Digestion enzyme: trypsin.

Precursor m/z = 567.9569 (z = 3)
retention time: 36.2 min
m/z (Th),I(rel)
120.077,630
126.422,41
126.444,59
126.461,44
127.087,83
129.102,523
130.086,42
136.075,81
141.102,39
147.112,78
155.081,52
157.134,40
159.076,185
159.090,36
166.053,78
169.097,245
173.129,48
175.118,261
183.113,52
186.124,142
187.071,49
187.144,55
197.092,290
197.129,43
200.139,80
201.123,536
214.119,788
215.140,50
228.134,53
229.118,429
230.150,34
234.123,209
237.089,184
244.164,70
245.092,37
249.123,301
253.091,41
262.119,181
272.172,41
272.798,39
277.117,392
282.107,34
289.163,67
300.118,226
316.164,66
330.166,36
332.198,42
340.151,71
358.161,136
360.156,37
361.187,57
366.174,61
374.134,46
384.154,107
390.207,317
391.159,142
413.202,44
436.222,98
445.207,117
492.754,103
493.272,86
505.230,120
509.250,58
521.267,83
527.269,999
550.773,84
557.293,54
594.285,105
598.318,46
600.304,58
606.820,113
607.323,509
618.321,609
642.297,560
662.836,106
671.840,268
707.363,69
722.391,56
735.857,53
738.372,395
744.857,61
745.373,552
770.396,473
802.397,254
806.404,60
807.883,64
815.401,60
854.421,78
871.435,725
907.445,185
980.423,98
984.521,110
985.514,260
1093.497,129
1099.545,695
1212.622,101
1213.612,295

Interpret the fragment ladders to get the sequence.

The precursor's neutral mass is 1700.849 Da, given m/z 567.9569 and charge 3+.

Reading from the C-terminal end, the y series starts at water plus a proton (19.018):
y1 175.118: +156.100 = R
y2 289.163: +114.045 = N
y3 390.207: +101.044 = T
y4 527.269: +137.062 = H
y5 642.297: +115.028 = D
y6 770.396: +128.099 = K
y7 871.435: +101.039 = T
y8 984.521: +113.086 = L/I
y9 1099.545: +115.024 = D
y10 1212.622: +113.077 = L/I
From the last y ion up to MH+: 489.23 = a gap of unknown composition

With a proton (1.007) as the starting point, the b ladder from the N-terminus reads:
b2 214.119: +213.112 = a gap, perhaps G + R, or N + V
b3 361.187: +147.068 = F

The complement of y 1212.622 lies 129.05 from b 361.187: E

Together the steps give [213.112 Da]FELDLTKDHTNR, with each open stretch written as its mass. L = Leu or Ile.

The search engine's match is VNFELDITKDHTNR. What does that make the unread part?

213.112: VN, 213.111 by calculation
Whole peptide: calculated 1700.848 Da, measured 1700.849.

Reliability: 0.99
Labelled peaks:
175.12  y1
186.12  a2
197.09  b2-NH3
214.12  b2
289.16  y2
330.17  int. DIT
340.15  int. ELD-H2O
358.16  int. ELD
361.19  b3
390.21  y3
391.16  int. NFE
436.22  y7 2+
505.23  int. FELD
509.25  y4-H2O
527.27  y4
598.32  y10-NH3 2+
606.82  y10 2+
642.30  y5
662.84  y11-NH3 2+
707.36  b12 2+
735.86  y12-H2O 2+
770.40  y6
854.42  y7-NH3
871.44  y7
984.52  y8
1099.55  y9
1212.62  y10